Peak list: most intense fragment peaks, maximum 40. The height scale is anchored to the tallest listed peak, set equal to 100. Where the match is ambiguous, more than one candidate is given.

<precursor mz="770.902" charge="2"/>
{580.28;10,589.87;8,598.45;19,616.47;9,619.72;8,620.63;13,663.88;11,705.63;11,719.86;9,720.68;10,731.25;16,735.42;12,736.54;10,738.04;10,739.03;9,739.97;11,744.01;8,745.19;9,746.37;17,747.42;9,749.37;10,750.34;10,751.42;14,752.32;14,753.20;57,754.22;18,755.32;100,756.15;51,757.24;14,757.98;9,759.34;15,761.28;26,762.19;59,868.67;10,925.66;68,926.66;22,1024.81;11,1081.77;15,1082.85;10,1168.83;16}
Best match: LTGTSGVGTFGSTTVR [90%]
PTMs: none
Elemental formula: C65H109N19O24
Calculated monoisotopic mass: 1539.7893 Da
Backbone bonds with an ion: 6 of 15
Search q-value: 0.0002
Source protein: DEAD-box RNA helicase (SELMODRAFT_168957, D8QQR1)
Residues: 534-549
Ion assignments: 598.45 b7-H2O+; 616.47 b7+; 620.63 y6+; 762.19 prec-H2O++; 868.67 y8+; 925.66 y9+; 926.66 y9+ isotope; 1024.81 y10+; 1081.77 y11+; 1082.85 y11+ isotope; 1168.83 y12+

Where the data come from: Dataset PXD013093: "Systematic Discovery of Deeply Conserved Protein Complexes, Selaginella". Source species: Selaginella moellendorffii. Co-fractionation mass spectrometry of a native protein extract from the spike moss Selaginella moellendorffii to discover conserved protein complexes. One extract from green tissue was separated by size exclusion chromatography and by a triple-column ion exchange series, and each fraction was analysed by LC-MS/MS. Sample conditions: run type: fraction series; material: green tissue; extract: native protein extract, size exclusion chromatography; fraction: SEC fraction 12. Digest: trypsin. Which instrument? Orbitrap Fusion Lumos. Fragment tolerance: 0.5 m/z.